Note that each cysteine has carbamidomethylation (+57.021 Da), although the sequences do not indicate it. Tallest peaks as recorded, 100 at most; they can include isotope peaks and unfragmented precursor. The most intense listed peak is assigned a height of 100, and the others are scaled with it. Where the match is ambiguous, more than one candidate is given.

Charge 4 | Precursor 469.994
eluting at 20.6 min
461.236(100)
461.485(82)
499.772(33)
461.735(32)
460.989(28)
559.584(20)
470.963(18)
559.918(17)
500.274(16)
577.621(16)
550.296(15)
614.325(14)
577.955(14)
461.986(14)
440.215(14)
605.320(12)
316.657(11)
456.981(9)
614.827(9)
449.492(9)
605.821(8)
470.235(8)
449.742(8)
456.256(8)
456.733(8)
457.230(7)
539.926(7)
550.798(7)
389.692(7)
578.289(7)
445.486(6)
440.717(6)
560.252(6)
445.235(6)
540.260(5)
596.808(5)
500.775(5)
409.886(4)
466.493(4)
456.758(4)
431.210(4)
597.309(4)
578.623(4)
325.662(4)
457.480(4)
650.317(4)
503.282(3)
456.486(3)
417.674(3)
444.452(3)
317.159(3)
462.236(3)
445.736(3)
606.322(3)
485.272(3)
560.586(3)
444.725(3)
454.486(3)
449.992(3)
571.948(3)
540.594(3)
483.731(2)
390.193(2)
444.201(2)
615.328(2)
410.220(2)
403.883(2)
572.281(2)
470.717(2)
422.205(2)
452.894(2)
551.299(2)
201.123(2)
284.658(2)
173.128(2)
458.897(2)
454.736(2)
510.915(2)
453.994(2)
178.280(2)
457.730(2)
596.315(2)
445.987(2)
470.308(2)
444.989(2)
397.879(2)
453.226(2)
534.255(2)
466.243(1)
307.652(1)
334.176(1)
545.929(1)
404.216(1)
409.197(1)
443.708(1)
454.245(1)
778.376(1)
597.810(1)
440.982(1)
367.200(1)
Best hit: KLSSSM(ox)QTSARPSQKPQ (high, 99%)
Chemical formula: C76H133N25O28S | Backbone bonds with an ion: 6 of 16 | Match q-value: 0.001 | Protein: ubiquitinyl hydrolase 1 (Usp31, E9Q6Y8)
Peaks accounted for:
- 456.256: y8^2
- 499.772: y9^2 +S
- 550.296: y10^2 +T
- 367.200: y10^3
- 614.325: y11^2 +Q
- 409.886: y11^3
- 458.897: y12^3 +M(ox)
- 545.929: y15^3 +SSS
- 503.282: b5
- 650.317: b6 +M(ox)
- 325.662: b6^2
- 778.376: b7 +Q
- 389.692: b7^2
- 440.215: b8^2 +T
- 483.731: b9^2 +S
- 334.176: y6-17^2
- 605.320: y11-18^2
- 485.272: b5-18
- 316.657: b6-18^2
- 431.210: b8-18^2
- 453.994: precursor-64^4
- 317.159: b6-18^2 M+1
- 390.193: b7^2 M+1
- 410.220: y11^3 M+1
- 440.717: b8^2 M+1
- 454.245: precursor-64^4 M+1
- 456.758: y8^2 M+1
- 500.274: y9^2 M+1
- 500.775: y9^2 M+2
- 550.798: y10^2 M+1
- 551.299: y10^2 M+2
- 605.821: y11-18^2 M+1
- 606.322: y11-18^2 M+2
- 614.827: y11^2 M+1
- 615.328: y11^2 M+2

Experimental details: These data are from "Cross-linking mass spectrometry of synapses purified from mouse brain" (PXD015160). Sample: Mus musculus. Digestion protease: trypsin. Instrument and fragmentation method: LTQ Orbitrap, CID.